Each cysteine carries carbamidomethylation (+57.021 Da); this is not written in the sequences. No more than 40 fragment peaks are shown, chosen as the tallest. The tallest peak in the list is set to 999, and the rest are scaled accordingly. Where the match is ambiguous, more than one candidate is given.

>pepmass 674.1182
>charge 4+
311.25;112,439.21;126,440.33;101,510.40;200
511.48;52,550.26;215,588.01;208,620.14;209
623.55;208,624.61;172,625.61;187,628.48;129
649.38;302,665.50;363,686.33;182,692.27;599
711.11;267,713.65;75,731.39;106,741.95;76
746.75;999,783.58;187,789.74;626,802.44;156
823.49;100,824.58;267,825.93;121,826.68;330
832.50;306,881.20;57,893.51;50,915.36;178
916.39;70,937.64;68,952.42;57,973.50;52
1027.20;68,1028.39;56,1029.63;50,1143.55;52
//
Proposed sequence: QAQEYEALLNIKVKLEAEIATYR [99%]
Precursor error: +0.0 ppm
Matched intensity: 77%
Bonds covered: 14 of 22
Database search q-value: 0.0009
Protein match: Keratin, type I cytoskeletal 18 (KRT18, P05783)
Species: Homo sapiens
Stretches of unproven order: Q1-A2, N10-I11, K12-L15, A17-E18, T21-R23
Annotated peaks:
746.75  y19^3
789.74  y20^3
692.27  y18^3
832.50  y21^3
649.38  y17^3
711.11  y12^2
824.58  y14^2
550.26  y14^3
620.14  b5
588.01  y15^3
623.55  y5
510.40  y4
625.61  y16^3
915.36  b8-H2O
802.44  b7-H2O
628.48  b11-H2O^2
439.21  y3
311.25  b3-NH3
731.39  b6-H2O
823.49  y7
741.95  b13-H2O^2
937.64  y16^2
1027.20  b18-H2O^2
952.42  y8
881.20  y15^2
511.48  y4+i
1143.55  b10-NH3
973.50  y17^2

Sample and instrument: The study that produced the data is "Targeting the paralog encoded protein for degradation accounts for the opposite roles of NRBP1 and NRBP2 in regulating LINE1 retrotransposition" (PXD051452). The sample derives from Homo sapiens. Experimental condition: strain: MCF-7; material: cells; extract: immunoprecipitate, in-gel trypsin digest. Digested with trypsin. Expect fragment mass errors of up to 0.5 m/z.